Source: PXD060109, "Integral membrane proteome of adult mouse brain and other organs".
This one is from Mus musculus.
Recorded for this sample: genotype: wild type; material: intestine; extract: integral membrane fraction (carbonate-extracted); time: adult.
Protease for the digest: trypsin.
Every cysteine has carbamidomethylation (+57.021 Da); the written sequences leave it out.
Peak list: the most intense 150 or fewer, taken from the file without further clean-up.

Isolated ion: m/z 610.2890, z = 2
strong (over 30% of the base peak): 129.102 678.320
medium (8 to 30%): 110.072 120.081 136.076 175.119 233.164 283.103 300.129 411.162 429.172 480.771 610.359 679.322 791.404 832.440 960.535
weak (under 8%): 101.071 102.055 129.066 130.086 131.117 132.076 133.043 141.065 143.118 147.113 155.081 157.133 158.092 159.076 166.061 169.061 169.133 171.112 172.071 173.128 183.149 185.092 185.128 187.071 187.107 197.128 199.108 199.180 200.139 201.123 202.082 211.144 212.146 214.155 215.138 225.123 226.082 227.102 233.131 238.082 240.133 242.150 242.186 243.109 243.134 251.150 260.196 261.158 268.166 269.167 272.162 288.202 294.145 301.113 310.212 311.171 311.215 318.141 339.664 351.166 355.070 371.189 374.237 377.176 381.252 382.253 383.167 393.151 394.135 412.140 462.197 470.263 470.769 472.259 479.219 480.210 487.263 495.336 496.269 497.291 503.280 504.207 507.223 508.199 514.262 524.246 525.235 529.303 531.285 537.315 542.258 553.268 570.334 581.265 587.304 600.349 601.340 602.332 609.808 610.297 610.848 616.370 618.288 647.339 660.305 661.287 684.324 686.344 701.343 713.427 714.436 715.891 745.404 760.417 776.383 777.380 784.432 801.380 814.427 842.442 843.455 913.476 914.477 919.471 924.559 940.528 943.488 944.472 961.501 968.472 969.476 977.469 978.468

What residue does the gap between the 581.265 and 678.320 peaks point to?
Measured gap 97.055 versus residue mass 97.053: a match to proline (P).

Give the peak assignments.
678.320 [y6] | 175.119 [y1] | 411.162 [b4-H2O] | 120.081 [immonium F] | 300.129 [GNQ internal] | 283.103 [b3-H2O] | 679.322 [y6 M+1] | 429.172 [b4] | 791.404 [y7] | 243.109 [NQ internal] | 211.144 [IP internal] | 581.265 [y5] | 660.305 [y6-H2O] | 524.246 [y4] | 169.061 [b2-H2O] | 542.258 [b5] | 301.113 [b3] | 919.471 [y8] | 661.287 [y6-NH3] | 101.071 [immonium Q] | 514.262 [a5] | 102.055 [a1] | 377.176 [y3] | 242.150 [QI internal] | 339.664 [y6^2] | 412.140 [b4-NH3] | 183.149 [IP-CO internal] | 504.207 [PGFSD internal] | 159.076 [a2] | 525.235 [b5-NH3] | 268.166 [IPG internal] | 187.071 [b2] | 172.071 [GN internal] | 212.146 [IP internal M+1] | 158.092 [y1-NH3] | 155.081 [PG internal] | 507.223 [y4-NH3] | 214.155 [QI-CO internal]

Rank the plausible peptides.
EGNQIPGFSDR (prob. 99%)
Probable second peptide in the scan: FLKSELENIK/2 at m/z 610.85, with 147.113 [y1] | 260.196 [y2] | 261.158 [b2] | 374.237 [y3] | 503.280 [y4] | 616.370 [y5] | 745.404 [y6] | 832.440 [y7] | 960.535 [y8] | 961.501 [b8]